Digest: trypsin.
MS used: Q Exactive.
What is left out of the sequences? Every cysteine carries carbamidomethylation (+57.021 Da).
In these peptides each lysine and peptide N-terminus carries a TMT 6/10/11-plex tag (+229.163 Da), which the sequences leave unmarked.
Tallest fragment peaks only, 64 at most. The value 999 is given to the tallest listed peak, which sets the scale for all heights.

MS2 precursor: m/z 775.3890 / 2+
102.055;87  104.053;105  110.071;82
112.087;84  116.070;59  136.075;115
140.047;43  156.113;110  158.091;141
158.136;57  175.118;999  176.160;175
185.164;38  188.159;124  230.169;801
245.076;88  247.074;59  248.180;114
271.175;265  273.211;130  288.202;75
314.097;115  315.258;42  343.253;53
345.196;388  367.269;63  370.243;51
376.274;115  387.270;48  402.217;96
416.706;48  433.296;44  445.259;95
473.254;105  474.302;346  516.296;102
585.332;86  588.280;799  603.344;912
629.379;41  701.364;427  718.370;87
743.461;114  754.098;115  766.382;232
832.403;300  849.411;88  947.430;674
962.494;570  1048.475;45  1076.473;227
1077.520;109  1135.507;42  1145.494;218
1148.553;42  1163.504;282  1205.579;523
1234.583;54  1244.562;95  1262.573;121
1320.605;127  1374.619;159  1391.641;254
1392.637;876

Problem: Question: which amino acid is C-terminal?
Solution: The residue is arginine (R).

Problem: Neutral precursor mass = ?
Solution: First m/z − 1.00728, then × 2: 1548.763 Da.

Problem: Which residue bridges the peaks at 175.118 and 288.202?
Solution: Difference 113.084, in line with leucine or isoleucine (L/I) (residue mass 113.084).

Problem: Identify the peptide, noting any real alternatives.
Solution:
1. DGADLMDESVLR (0.99)

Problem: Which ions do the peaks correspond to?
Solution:
ion	m/z
y1+	175.118
y2+	288.202
y3+	387.270
y4+	474.302
y5+	603.344
y6+	718.370
y7+	849.411
y8+	962.494
y9+	1077.520
y10+	1148.553
y11+	1205.579
b1+	345.196
b2+	402.217
b3+	473.254
b4+	588.280
b5+	701.364
b6+	832.403
b7+	947.430
b8+	1076.473
b9+	1163.504
b10+	1262.573
y1-NH3+	158.091
y2-NH3+	271.175
y3-NH3+	370.243
y5-H2O+	585.332
b9-H2O+	1145.494
b10-H2O+	1244.562
a3+	445.259
a8+	1048.475
a9+	1135.507
a10+	1234.583
parent-H2O++	766.382
internal DE	245.076
internal MD	247.074
E immonium	102.055
M immonium	104.053
R-NH3 immonium	112.087
whole tag	230.169

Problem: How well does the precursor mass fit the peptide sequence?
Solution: The error is -1.4 ppm relative to the theoretical m/z of 775.3901.

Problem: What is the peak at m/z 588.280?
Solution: It is b4+ at m/z 588.280: the first 4 residues (DGAD), charge 1+.

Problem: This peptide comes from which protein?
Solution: Cullin-1 (NEMVEDRAFT_v1g189228, A7SFF7), residues 100 to 111.